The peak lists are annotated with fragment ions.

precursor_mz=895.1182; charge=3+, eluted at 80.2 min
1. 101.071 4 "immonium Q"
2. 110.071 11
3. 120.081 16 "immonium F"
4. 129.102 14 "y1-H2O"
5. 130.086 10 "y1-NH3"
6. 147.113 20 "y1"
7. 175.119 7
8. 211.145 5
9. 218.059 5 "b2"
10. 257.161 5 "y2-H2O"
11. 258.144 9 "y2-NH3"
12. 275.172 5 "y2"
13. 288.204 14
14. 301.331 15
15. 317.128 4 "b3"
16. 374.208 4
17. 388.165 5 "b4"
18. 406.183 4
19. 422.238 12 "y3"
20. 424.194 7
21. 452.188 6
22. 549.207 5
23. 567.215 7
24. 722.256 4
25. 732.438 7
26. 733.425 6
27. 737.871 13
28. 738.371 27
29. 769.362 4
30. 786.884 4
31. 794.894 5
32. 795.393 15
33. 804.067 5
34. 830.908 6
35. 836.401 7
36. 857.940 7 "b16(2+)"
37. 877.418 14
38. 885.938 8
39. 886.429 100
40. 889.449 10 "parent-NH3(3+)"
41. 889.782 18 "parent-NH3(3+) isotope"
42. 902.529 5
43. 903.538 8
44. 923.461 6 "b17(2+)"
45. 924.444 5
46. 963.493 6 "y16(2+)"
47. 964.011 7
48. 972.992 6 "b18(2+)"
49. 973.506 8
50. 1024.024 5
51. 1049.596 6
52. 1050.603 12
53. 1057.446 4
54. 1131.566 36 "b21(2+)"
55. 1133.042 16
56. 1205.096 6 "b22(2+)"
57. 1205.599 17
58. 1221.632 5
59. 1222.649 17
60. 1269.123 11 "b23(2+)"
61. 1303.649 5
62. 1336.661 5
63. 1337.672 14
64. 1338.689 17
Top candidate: NCVAIAADRRFGIQAQMVTTDFQK
Confidence: 0.90
Modifications: none; Elemental formula: C115H187N35O35S2; Calculated mass: 2682.3370 Da; Intensity explained: 32%; Backbone bonds with an ion: 10 of 23; Species: Mus musculus; Order not shown by the fragments: N1-C2, I5-D8, R9-Q16, T19-D21
Likely interfering peptide: EANHDGDFGITLTELR/2 at m/z 894.43, with y1 175.119, y2 288.204, b4 452.188, b5 567.215, y8 902.529, y9 1049.596

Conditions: The material is from Mus musculus. Sample conditions: strain: C57BL/10J; extract: SDS lysate, MED FASP LysC and trypsin digest. Proteins were digested with trypsin. Mass spectrometer Q Exactive HF, fragmentation HCD.